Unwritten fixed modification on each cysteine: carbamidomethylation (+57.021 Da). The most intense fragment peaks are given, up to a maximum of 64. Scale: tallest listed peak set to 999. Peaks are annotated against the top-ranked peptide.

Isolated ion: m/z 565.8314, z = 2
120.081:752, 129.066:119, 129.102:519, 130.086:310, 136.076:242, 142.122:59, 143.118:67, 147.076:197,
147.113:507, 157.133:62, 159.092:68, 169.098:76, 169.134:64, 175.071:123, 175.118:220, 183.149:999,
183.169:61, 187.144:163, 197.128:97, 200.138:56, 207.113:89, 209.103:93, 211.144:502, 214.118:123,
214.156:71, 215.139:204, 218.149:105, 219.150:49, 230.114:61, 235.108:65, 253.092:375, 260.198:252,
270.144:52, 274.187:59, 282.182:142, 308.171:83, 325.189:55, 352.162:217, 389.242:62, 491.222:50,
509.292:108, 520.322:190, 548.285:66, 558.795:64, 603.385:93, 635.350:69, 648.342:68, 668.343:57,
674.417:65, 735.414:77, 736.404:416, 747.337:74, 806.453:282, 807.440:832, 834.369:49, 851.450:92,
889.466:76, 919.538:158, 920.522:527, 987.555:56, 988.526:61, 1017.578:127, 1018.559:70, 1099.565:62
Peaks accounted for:
175.12	y1 +R
274.19	y2 +V
520.32	y4 +FV
635.35	y5 +N(+0.98)
736.40	y6 +T
807.44	y7 +A
920.52	y8 +I
1017.58	y9 +P
509.29	y9(2+)
211.14	b2 +LP
183.15	a2
282.18	internal PIA
120.08	imm F
Best match: LPIATN(+0.98)FVVR
Confidence in the match: 99%
Next best: -
PTMs: deamidation on N6 | Chemical formula: C53H87N13O14 | Calculated monoisotopic mass: 1129.6495 Da | Mass error: -1.1 ppm | Bonds covered: 8 of 9 | Order not fixed by the main ion series: F7-V8

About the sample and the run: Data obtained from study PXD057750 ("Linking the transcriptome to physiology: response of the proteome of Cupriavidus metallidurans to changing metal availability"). The sample under study is from Cupriavidus metallidurans CH34. Sample details: medium: Tris-buffered mineral salt medium with sodium gluconate. Protein digestion was performed with trypsin. Instrument: Orbitrap Exploris 480 (fragmentation by HCD).